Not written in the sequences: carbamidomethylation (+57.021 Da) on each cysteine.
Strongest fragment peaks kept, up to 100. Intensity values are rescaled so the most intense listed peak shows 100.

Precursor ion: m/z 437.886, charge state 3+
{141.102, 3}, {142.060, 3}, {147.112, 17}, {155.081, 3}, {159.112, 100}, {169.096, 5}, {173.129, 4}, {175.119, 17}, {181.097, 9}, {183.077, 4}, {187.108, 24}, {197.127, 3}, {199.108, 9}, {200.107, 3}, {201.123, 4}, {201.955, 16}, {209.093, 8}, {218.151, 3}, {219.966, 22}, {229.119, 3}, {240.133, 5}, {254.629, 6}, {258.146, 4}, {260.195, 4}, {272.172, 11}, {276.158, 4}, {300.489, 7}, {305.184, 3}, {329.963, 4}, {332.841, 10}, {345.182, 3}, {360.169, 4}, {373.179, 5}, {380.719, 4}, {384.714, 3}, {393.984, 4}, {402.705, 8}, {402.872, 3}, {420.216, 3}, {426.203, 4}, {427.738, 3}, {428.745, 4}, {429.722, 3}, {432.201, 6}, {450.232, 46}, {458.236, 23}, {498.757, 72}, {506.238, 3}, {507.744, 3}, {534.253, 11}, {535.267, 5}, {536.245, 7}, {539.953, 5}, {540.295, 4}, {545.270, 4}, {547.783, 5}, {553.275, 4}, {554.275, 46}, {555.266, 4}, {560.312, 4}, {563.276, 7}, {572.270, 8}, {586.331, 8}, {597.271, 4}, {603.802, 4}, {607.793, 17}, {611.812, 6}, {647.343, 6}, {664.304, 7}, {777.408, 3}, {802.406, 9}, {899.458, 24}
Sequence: SVEPPSEKPGER 0.99
PTMs: none; Chemical formula: C55H90N16O21; Matched intensity: 58%; Bonds covered: 8 of 11; Residues the ladder does not order: S1-V2, S6-E7, G10-E11
Labelled peaks: 175.119 -> y1; 181.097 -> y3++; 458.236 -> y4; 586.331 -> y5; 802.406 -> y7; 899.458 -> y8; 450.232 -> y8++; 498.757 -> y9++; 332.841 -> y9+++; 563.276 -> y10++; 187.108 -> b2; 554.275 -> y10-H2O++; 169.096 -> b2-H2O; 159.112 -> a2; 155.081 -> int. PG; 201.123 -> int. VE-CO; 229.119 -> int. VE; 240.133 -> int. EK-H2O; 258.146 -> int. EK

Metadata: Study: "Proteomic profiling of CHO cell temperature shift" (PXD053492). Derived from Cricetulus griseus. Sample details: strain: CHO-K1 (monoclonal antibody producing); material: cells; medium: SFM-II; treatment: temperature shift to 31 °C. The enzyme used for digestion was trypsin. Note that the data were acquired on Orbitrap Eclipse with HCD fragmentation.